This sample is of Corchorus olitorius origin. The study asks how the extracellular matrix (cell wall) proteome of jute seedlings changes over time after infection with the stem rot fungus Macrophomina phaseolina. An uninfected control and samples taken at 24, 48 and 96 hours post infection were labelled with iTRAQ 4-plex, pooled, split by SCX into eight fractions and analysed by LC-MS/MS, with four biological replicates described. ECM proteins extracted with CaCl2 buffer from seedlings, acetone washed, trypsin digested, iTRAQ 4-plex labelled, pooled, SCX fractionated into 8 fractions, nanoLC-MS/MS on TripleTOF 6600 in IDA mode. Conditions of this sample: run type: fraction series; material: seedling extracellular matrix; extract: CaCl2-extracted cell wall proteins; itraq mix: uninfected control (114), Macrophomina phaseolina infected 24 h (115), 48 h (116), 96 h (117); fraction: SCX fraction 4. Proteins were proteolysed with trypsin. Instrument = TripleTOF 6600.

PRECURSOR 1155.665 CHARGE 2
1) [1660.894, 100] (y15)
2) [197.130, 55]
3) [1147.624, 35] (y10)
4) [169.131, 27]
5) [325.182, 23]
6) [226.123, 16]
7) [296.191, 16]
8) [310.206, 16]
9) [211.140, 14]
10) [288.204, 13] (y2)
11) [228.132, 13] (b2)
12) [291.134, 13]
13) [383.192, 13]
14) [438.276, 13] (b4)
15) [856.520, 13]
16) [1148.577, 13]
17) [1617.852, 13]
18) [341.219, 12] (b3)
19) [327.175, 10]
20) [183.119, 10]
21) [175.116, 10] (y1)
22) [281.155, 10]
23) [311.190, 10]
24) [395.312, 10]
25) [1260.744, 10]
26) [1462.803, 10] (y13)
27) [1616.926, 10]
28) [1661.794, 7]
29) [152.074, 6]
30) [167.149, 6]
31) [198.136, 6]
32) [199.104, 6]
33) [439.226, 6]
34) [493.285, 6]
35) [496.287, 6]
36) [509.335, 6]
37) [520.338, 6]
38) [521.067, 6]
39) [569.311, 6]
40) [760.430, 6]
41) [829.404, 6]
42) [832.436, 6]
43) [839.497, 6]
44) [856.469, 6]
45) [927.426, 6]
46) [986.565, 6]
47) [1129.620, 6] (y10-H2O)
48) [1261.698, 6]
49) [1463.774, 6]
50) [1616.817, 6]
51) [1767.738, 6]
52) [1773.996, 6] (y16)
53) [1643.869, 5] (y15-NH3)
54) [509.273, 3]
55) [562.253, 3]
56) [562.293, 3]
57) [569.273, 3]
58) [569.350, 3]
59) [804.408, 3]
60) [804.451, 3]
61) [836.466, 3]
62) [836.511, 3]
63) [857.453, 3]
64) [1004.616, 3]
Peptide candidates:
- LNLPVLPTTTIGSFPQTLELR, 90%
Modified residues: none; Elemental formula: C106H176N26O31; Monoisotopic mass: 2309.2995 Da; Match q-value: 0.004; From protein: 5-methyltetrahydropteroyltriglutamate--homocysteine S-methyltransferase (COLO4_28609, A0A1R3HJE1); Position in protein: 427-447; Protein's organism: Corchorus olitorius